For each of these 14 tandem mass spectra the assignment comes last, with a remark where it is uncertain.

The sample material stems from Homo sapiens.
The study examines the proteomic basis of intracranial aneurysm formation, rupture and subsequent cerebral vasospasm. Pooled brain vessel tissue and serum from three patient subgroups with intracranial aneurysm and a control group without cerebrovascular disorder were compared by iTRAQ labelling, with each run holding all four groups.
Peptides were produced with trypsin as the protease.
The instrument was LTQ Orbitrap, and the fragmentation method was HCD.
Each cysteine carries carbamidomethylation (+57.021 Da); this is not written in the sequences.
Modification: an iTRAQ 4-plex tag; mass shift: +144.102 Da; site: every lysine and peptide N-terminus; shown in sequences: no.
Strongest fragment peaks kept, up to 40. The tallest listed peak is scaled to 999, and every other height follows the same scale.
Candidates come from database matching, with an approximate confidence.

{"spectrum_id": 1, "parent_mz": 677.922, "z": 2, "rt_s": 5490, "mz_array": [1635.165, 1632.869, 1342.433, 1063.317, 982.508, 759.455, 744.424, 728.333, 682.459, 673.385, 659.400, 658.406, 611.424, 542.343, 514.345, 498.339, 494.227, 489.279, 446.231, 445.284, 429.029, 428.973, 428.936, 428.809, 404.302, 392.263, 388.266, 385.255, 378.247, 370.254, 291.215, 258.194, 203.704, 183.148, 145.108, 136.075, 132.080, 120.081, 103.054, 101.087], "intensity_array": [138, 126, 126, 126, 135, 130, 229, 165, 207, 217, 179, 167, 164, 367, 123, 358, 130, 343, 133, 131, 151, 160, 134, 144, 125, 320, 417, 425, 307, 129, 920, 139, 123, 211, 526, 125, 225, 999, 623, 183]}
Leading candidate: LIGNMALLPIR (99%)
Modified residues: only the fixed ones
Observed mass: 1353.829 Da
Peaks accounted for: 385.255 (y3); 498.339 (y4); 611.424 (y5); 682.459 (y6); 258.194 (b1); 542.343 (b4); 673.385 (b5); 744.424 (b6); 514.345 (a4); 145.108 (intact tag)

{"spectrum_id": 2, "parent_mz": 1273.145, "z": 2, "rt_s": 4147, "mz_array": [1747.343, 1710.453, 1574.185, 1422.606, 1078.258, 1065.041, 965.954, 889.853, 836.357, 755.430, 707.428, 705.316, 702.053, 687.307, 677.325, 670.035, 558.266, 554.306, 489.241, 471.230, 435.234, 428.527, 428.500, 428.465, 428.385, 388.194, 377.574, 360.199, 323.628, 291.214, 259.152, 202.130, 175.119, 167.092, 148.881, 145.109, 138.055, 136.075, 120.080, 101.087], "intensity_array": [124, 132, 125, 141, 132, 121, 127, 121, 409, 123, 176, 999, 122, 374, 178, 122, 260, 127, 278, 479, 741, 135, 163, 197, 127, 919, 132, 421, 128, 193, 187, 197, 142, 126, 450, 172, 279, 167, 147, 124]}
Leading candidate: GGETSEMYLIQPDSSVKPYR (90%)
Modified residues: only the fixed ones
Observed mass: 2544.275 Da
Peaks accounted for: 175.119 (y1); 435.234 (y3); 707.428 (y4); 202.130 (b1); 259.152 (b2); 388.194 (b3); 489.241 (b4); 705.316 (b6); 836.357 (b7); 471.230 (b4-18); 558.266 (b5-18); 687.307 (b6-18); 360.199 (a3); 677.325 (a6); 136.075 (imm. Y); 145.109 (intact tag)

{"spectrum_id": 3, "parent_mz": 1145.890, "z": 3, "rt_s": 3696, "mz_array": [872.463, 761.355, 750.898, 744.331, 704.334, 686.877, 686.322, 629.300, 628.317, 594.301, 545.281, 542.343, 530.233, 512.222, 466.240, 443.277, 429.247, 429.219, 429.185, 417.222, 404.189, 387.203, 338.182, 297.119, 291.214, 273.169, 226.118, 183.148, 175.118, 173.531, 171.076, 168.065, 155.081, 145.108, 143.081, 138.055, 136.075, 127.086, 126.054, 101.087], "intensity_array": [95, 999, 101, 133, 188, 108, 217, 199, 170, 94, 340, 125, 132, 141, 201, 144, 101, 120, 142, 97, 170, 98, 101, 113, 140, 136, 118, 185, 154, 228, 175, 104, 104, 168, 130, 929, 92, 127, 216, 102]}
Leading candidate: QSGQTDPLQKEELQSGVDAANSAAQQYQR (90%)
Modified residues: only the fixed ones
Observed mass: 3434.648 Da
Peaks accounted for: 175.118 (y1); 466.240 (y3); 594.301 (y4); 273.169 (b1); 417.222 (b3); 545.281 (b4); 761.355 (b6); 750.898 (b11^2+); 628.317 (b5-18); 629.300 (b5-17); 744.331 (b6-17); 136.075 (imm. Y); 145.108 (intact tag)

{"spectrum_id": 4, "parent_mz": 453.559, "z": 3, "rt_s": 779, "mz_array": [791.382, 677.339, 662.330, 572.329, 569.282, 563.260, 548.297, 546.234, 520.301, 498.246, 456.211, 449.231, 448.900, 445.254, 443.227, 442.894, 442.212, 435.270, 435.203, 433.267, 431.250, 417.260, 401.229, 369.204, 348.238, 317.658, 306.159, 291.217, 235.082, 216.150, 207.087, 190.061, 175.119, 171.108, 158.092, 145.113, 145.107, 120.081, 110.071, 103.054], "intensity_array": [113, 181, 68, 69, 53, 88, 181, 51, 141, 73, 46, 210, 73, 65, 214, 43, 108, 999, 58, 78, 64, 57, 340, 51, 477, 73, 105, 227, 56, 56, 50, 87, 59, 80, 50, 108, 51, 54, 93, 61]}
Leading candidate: SHEAQVQEMR (90%)
Modified residues: only the fixed ones
Observed mass: 1357.655 Da
Peaks accounted for: 175.119 (y1); 306.159 (y2); 435.203 (y3); 563.260 (y4); 662.330 (y5); 369.204 (b2); 498.246 (b3); 569.282 (b4); 158.092 (y1-17); 546.234 (y4-17); 110.071 (imm. H)

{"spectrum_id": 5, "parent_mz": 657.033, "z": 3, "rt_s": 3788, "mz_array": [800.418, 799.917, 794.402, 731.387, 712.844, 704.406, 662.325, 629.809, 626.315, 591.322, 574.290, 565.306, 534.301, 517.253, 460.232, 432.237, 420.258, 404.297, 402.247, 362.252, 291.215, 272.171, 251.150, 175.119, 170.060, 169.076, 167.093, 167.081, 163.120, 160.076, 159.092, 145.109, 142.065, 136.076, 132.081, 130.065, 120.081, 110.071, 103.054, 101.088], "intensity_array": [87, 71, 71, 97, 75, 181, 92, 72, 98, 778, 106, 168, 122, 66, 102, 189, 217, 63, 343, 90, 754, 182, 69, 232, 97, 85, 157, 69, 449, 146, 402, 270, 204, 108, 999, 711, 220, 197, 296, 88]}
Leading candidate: LLHSLDQAKEELER (60%)
Observed mass: 1968.077 Da
Peaks accounted for: 175.119 (y1); 731.387 (y11^2+); 799.917 (y12^2+); 565.306 (y8-17^2+); 110.071 (imm. H); 145.109 (intact tag); 800.418 (y12^2+ iso1)

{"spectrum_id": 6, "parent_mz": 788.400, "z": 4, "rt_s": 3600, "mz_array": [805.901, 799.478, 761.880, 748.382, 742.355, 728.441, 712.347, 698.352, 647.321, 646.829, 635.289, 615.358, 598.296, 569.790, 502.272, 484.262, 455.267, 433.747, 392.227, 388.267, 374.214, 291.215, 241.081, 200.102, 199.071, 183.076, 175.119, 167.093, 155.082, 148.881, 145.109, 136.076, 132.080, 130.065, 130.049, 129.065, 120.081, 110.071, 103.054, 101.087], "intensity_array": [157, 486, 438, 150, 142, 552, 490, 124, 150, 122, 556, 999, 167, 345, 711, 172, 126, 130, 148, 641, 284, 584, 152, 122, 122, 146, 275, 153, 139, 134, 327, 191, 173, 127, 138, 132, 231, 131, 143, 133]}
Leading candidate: FGGGGDAGSKGPM(+15.99)VSAQESQAQAILQQAR (90%)
Modified residues: oxidation on M13
Observed mass: 3149.571 Da
Peaks accounted for: 175.119 (y1); 374.214 (y3); 502.272 (y4); 615.358 (y5); 728.441 (y6); 799.478 (y7); 635.289 (b6); 712.347 (b13^2+); 761.880 (b14^2+); 484.262 (y4-18); 129.065 (internal-AG); 155.082 (internal-GP); 200.102 (internal-AQ); 120.081 (imm. F); 145.109 (intact tag)

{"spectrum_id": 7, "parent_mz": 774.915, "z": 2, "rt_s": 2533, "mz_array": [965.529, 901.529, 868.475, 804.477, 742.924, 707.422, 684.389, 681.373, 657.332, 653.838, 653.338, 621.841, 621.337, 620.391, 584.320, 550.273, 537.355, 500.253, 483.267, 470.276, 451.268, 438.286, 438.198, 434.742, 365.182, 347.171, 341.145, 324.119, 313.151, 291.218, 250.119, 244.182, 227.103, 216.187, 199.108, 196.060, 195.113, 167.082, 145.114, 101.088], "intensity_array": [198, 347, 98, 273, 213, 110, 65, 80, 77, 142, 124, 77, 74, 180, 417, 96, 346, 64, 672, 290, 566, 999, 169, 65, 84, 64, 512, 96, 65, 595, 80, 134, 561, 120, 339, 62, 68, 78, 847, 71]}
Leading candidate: VPENPPSM(+15.99)VFK (99%)
Modified residues: oxidation on M8
Observed mass: 1547.815 Da
Peaks accounted for: 291.218 (y1); 438.286 (y2); 537.355 (y3); 684.389 (y4); 868.475 (y6); 434.742 (y6^2+); 965.529 (y7); 483.267 (y7^2+); 653.338 (y10^2+); 244.182 (b1); 470.276 (b3); 584.320 (b4); 681.373 (b5); 620.391 (y4-64); 707.422 (y5-64); 804.477 (y6-64); 901.529 (y7-64); 451.268 (y7-64^2+); 621.337 (y10-64^2+); 216.187 (a1); 742.924 (precursor-64^2+); 195.113 (internal-PP); 199.108 (internal-PE-28); 227.103 (internal-PE); 341.145 (internal-PEN); 438.198 (internal-PENP); 621.841 (y10-64^2+ iso1); 653.838 (y10^2+ iso1)

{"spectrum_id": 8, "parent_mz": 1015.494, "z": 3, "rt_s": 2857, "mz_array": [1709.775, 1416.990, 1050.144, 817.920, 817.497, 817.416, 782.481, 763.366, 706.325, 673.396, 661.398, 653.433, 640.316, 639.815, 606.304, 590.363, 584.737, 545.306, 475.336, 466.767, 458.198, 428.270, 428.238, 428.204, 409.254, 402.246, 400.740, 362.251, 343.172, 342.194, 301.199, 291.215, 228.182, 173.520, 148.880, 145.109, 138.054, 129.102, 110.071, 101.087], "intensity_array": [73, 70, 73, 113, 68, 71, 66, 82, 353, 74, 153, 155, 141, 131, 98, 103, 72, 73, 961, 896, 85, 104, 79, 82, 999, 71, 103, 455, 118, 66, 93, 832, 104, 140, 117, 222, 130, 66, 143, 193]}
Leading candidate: VHKECCHGDLLECADDRADLAK (99%)
Modified residues: only the fixed ones
Observed mass: 3043.460 Da
Peaks accounted for: 291.215 (y1); 362.251 (y2); 475.336 (y3); 590.363 (y4); 661.398 (y5); 817.497 (y6); 409.254 (y6^2+); 466.767 (y7^2+); 639.815 (y10^2+); 817.416 (y13^2+); 653.433 (b3); 782.481 (b4); 706.325 (b9^2+); 400.740 (y6-17^2+); 343.172 (internal-DRA); 402.246 (internal-KE); 458.198 (internal-ADDR); 110.071 (imm. H); 145.109 (intact tag); 640.316 (y10^2+ iso1); 817.920 (y13^2+ iso1)

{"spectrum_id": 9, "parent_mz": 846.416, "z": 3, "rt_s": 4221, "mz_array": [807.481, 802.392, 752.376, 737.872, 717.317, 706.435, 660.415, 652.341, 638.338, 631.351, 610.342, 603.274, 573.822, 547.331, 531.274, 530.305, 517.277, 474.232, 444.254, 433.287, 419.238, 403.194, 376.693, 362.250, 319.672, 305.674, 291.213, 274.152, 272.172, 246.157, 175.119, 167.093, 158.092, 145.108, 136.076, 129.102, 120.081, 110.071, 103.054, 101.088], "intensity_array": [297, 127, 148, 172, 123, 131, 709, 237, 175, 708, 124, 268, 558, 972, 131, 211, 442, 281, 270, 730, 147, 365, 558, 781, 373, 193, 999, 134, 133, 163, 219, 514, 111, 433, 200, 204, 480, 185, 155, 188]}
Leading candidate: EEAENTLQSFRQDVDNASLAR (90%)
Modified residues: only the fixed ones
Observed mass: 2536.226 Da
Peaks accounted for: 175.119 (y1); 246.157 (y2); 631.351 (y6); 274.152 (b1); 403.194 (b2); 474.232 (b3); 603.274 (b4); 717.317 (b5); 158.092 (y1-17); 120.081 (imm. F); 145.108 (intact tag)

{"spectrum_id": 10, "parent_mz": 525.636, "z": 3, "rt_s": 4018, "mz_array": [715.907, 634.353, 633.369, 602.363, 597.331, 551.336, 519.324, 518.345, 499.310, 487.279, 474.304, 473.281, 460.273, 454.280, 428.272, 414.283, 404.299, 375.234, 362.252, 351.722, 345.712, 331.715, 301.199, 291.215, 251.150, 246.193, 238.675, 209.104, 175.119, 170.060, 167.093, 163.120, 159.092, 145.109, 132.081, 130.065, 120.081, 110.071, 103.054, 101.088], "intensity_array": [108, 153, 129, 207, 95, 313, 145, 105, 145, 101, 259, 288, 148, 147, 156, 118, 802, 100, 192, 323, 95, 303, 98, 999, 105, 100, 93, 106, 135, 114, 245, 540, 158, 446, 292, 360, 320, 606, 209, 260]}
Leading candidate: SKWPWQVSLR (90%)
Modified residues: only the fixed ones
Observed mass: 1573.886 Da
Peaks accounted for: 175.119 (y1); 375.234 (y3); 474.304 (y4); 602.363 (y5); 345.712 (b3^2+); 487.279 (b5^2+); 159.092 (imm. W); 145.109 (intact tag)

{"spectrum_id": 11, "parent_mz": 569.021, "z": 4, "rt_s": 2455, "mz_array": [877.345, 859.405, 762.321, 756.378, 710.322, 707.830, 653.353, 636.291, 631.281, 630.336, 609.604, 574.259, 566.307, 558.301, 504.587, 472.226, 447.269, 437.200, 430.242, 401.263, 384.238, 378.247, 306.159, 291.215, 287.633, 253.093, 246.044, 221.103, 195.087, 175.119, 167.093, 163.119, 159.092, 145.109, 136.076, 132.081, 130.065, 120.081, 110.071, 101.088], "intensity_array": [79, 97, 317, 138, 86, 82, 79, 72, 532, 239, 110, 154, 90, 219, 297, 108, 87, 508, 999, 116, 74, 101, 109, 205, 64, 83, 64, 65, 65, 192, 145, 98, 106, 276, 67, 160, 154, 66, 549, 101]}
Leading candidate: IGDQWDKQHDMGHMMR (99%)
Modified residues: only the fixed ones
Observed mass: 2272.055 Da
Peaks accounted for: 175.119 (y1); 306.159 (y2); 437.200 (y3); 574.259 (y4); 287.633 (y4^2+); 631.281 (y5); 762.321 (y6); 877.345 (y7); 707.830 (y10^2+); 472.226 (y10^3+); 430.242 (b3); 558.301 (b4); 859.405 (b6); 566.307 (b7^2+); 630.336 (b8^2+); 756.378 (b10^2+); 504.587 (b10^3+); 167.093 (internal-GH-28); 195.087 (internal-GH); 253.093 (internal-HD); 401.263 (internal-KQ); 653.353 (internal-DKQH); 110.071 (imm. H); 159.092 (imm. W); 145.109 (intact tag)

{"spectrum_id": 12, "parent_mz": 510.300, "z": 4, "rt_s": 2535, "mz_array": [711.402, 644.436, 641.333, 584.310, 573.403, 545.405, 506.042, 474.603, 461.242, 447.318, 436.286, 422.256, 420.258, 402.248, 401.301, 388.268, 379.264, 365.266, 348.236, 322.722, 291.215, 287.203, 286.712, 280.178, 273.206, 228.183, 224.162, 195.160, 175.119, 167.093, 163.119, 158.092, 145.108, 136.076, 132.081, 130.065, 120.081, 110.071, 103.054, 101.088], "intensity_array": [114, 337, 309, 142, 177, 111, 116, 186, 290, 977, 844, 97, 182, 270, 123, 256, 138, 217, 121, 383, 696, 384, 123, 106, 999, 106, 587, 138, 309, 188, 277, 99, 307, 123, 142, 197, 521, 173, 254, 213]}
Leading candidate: KGVAINFVTEEDKR (99%)
Modified residues: only the fixed ones
Observed mass: 2037.171 Da
Peaks accounted for: 175.119 (y1); 447.318 (y2); 224.162 (y2^2+); 461.242 (y6^2+); 584.310 (y8^2+); 641.333 (y9^2+); 573.403 (b3); 287.203 (b3^2+); 644.436 (b4); 322.722 (b4^2+); 379.264 (b5^2+); 436.286 (b6^2+); 158.092 (y1-17); 545.405 (a3); 506.042 (precursor-17^4+); 120.081 (imm. F); 145.108 (intact tag)

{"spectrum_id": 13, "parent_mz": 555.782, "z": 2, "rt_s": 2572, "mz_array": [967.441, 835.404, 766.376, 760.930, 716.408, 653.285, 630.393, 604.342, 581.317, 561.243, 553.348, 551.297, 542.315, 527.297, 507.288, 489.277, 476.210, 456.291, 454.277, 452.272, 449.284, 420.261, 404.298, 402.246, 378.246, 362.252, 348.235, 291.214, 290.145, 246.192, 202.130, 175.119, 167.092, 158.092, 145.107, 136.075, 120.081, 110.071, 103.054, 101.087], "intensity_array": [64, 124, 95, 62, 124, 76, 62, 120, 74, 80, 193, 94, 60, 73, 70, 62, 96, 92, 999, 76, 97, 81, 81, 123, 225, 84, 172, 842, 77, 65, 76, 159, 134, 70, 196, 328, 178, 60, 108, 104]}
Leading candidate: AEISFEDR (90%)
Modified residues: only the fixed ones
Observed mass: 1109.549 Da
Peaks accounted for: 175.119 (y1); 290.145 (y2); 653.285 (y5); 766.376 (y6); 158.092 (y1-17); 527.297 (b4-18); 120.081 (imm. F)

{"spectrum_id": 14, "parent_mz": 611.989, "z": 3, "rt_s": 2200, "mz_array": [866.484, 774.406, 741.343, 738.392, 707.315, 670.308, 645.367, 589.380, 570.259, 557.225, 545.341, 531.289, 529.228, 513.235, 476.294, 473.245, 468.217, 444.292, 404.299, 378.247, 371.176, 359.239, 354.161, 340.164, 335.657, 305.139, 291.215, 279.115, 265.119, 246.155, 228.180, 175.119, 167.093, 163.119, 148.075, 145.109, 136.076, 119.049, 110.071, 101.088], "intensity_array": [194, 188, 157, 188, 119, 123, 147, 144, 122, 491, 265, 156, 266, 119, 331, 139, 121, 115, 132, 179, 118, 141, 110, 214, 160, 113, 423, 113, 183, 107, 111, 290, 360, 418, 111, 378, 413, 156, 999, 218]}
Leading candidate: DCHLAQVPSHTVVAR (98%)
Modified residues: only the fixed ones
Observed mass: 1832.945 Da
Peaks accounted for: 175.119 (y1); 246.155 (y2); 444.292 (y4); 545.341 (y5); 866.484 (y8); 557.225 (b3); 279.115 (b3^2+); 670.308 (b4); 335.657 (b4^2+); 741.343 (b5); 371.176 (b5^2+); 529.228 (a3); 110.071 (imm. H); 145.109 (intact tag)